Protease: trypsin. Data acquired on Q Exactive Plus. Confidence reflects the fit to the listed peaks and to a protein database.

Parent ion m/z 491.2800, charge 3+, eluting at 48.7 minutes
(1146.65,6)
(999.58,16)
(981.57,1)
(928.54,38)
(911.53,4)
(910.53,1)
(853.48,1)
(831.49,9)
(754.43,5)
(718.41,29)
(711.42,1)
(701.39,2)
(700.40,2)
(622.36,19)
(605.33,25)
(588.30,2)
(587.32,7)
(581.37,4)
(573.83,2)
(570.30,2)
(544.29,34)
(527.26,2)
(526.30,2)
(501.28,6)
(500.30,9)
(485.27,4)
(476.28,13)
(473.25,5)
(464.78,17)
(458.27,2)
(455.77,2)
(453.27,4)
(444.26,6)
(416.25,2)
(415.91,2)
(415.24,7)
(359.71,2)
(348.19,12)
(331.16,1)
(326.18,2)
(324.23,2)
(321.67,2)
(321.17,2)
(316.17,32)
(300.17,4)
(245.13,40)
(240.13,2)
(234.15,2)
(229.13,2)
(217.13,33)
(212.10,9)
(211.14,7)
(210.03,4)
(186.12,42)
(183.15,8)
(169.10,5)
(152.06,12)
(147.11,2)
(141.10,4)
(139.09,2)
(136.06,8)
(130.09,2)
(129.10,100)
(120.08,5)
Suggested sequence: [Carbamyl]-GKPFAPLLEKNSK (prob. 85%)
Chemical formula: C67H110N18O19
Calculated mass: 1470.8195 Da
Identified fragments: 147.11 is y1 +K; 234.15 is y2 +S; 348.19 is y3 +N; 476.28 is y4 +K; 605.33 is y5 +E; 718.41 is y6 +L; 359.71 is y6²⁺; 831.49 is y7 +L; 416.25 is y7²⁺; 928.54 is y8 +P; 464.78 is y8²⁺; 999.58 is y9 +A; 500.30 is y9²⁺; 1146.65 is y10 +F; 573.83 is y10²⁺; 622.36 is y11²⁺ +P; 415.24 is y11³⁺; 229.13 is b2 +[Carbamyl]-GK; 326.18 is b3 +P; 473.25 is b4 +F; 544.29 is b5 +A; 321.17 is b6²⁺ +P; 754.43 is b7 +L; 129.10 is y1-H2O; 130.09 is y1-NH3; 331.16 is y3-NH3; 458.27 is y4-H2O; 587.32 is y5-H2O; 588.30 is y5-NH3; 700.40 is y6-H2O; 701.39 is y6-NH3; 910.53 is y8-H2O; 911.53 is y8-NH3; 455.77 is y8-H2O²⁺; 981.57 is y9-H2O; 212.10 is b2-NH3; 527.26 is b5-NH3; 485.27 is parent-H2O³⁺; 141.10 is internal-AP-CO; 169.10 is internal-AP; 183.15 is internal-PL-CO; 211.14 is internal-PL; 217.13 is internal-PF-CO; 245.13 is internal-PF; 316.17 is internal-PFA; 324.23 is internal-PLL; 444.26 is internal-KPFA; 453.27 is internal-PLLE; 526.30 is internal-PFAPL; 120.08 is imm(F)